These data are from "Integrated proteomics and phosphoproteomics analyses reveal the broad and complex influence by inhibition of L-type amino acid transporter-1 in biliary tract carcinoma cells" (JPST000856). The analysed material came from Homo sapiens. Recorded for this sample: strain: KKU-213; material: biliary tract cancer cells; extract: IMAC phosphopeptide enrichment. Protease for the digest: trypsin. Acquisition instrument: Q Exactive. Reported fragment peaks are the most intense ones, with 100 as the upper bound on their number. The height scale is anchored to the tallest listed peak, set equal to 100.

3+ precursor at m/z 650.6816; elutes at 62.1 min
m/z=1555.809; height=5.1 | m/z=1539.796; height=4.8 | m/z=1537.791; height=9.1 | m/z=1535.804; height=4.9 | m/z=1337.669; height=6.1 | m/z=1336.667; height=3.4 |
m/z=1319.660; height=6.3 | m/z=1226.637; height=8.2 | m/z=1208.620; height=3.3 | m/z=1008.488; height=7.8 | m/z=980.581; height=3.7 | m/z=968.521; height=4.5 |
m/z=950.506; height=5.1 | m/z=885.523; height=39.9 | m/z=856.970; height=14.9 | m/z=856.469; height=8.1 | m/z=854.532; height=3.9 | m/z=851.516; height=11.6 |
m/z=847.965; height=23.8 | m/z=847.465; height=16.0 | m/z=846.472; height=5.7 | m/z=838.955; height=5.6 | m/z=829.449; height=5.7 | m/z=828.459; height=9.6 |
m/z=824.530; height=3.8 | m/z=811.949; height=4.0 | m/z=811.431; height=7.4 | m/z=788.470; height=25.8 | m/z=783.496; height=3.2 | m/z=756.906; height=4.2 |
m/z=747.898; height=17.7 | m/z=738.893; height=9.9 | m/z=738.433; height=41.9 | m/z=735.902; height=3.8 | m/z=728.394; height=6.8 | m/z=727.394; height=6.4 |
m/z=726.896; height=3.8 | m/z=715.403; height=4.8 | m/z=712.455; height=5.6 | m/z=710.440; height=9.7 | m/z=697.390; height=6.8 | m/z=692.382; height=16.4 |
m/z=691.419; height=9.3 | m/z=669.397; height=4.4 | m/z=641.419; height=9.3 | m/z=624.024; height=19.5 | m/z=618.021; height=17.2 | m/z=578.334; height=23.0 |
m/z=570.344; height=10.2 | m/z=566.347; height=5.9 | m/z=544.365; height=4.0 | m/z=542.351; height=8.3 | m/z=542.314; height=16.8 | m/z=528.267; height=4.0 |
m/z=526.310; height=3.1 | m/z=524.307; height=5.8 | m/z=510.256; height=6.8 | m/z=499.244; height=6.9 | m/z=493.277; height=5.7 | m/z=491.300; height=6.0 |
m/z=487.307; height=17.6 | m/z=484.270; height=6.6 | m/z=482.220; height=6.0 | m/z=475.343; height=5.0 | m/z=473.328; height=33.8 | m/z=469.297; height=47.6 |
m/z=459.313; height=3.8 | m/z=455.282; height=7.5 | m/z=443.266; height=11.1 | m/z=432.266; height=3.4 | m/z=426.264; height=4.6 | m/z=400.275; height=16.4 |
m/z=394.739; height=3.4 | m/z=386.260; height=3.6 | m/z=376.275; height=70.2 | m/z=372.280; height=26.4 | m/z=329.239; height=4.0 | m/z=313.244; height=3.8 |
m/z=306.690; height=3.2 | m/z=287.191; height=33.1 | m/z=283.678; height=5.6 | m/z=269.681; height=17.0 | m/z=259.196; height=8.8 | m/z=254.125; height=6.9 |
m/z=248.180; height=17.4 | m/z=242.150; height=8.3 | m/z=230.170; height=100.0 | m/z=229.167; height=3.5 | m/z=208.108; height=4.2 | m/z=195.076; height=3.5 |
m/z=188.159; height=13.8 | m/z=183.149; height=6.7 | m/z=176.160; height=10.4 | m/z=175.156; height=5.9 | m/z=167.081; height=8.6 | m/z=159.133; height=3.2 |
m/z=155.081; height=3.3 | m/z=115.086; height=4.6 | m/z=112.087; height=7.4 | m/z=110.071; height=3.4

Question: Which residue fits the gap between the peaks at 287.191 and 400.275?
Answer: The difference is 113.084, which corresponds to leucine or isoleucine (L/I), residue mass 113.084.

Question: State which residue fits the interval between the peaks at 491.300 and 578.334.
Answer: It works out to 87.034, which fits serine (S) (residue mass 87.032).

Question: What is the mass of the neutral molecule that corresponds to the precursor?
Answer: Neutral mass: 1949.023 Da; formula: (m/z − 1.00728) × 3.

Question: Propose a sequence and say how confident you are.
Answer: [TMT6plex]-GIS[Phospho]PMNRPPLSDK[TMT6plex] (0.99)

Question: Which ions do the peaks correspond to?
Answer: cleaved tag at 230.170, y1 at 376.275, b3-98 at 469.297, y6 at 885.523, b1 at 287.191, a2 at 372.280, y5 at 788.470, y3 at 578.334, prec-98^3 at 618.021, b2 at 400.275, y10^2 at 692.382, y6^2 at 443.266, b12-98^2 at 738.893, y4 at 691.419, a1 at 259.196, b6-98 at 811.431, immonium R-17 at 112.087, int(PMNR) at 499.244, b5-98 at 697.390, int(PPLSD) at 510.256, b7-98^2 at 484.270, y11-98^2+i at 727.394, y2 at 491.300, b4-98 at 566.347, y11-98^2 at 726.896, y5^2 at 394.739

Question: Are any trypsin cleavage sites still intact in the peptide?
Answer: No, none.

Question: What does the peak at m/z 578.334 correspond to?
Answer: The identity of the m/z 578.334 peak is y3: the last 3 residues (SDK), charge 1+.